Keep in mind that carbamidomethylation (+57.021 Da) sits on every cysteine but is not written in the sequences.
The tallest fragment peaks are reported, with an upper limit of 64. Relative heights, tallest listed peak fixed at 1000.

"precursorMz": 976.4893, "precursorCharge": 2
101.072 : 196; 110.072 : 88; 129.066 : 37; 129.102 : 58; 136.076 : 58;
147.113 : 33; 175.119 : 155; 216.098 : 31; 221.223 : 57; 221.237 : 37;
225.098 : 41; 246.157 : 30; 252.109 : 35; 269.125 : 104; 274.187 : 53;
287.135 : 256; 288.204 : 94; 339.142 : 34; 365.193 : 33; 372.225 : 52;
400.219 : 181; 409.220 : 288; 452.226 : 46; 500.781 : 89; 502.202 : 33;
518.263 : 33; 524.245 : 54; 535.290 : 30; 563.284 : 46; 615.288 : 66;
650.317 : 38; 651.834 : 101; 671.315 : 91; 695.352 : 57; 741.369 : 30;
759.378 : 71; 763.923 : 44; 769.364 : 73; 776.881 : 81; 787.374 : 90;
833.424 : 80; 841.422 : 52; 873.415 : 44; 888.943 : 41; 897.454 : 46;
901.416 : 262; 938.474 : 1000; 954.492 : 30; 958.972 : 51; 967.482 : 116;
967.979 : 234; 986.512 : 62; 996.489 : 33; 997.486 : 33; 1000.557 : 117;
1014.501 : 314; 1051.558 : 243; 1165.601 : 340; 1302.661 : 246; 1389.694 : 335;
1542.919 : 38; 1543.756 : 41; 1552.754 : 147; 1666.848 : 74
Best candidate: ASQLYSHNLPGLFDYAR [high, 99%]
Modifications: none | Precursor mass error: +2.7 ppm | Share of listed intensity explained: 86% | Cleavages seen: 14 of 16 | Source protein: Mitogen-activated protein kinase kinase kinase kinase 3 (MAP4K3, Q8IVH8) | Location: 621-637 | Measured neutral mass: 1950.964 Da | Residues the ladder does not order: A1-S2, G11-L12
Annotated peaks: 175.119 (y1 +R); 246.157 (y2 +A); 409.220 (y3 +Y); 524.245 (y4 +D); 671.315 (y5 +F); 841.422 (y7 +GL); 938.474 (y8 +P); 1051.558 (y9 +L); 1165.601 (y10 +N); 1302.661 (y11 +H); 651.834 (y11^2+); 1389.694 (y12 +S); 695.352 (y12^2+); 1552.754 (y13 +Y); 776.881 (y13^2+); 833.424 (y14^2+ +L); 897.454 (y15^2+ +Q); 287.135 (b3 +ASQ); 400.219 (b4 +L); 563.284 (b5 +Y); 650.317 (b6 +S); 787.374 (b7 +H); 901.416 (b8 +N); 1014.501 (b9 +L); 1543.756 (b14); 888.943 (y15-17^2+); 269.125 (b3-18); 769.364 (b7-18); 996.489 (b9-18); 372.225 (a4); 535.290 (a5); 759.378 (a7); 986.512 (a9); 967.482 (prec-18^2+); 967.979 (prec-17^2+); 216.098 (int. SQ); 225.098 (int. SH); 252.109 (int. HN); 339.142 (int. SHN); 365.193 (int. HNL); 452.226 (int. SHNL); 502.202 (int. YSHN); 101.072 (imm. Q); 110.072 (imm. H); 136.076 (imm. Y); 997.486 (b9-18 M+1)

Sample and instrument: Organism of origin: Homo sapiens. Sample details: material: bladder tissue; method: LC-MS/MS, Q Exactive HF. Protease: trypsin. Ion dissociation was performed by HCD.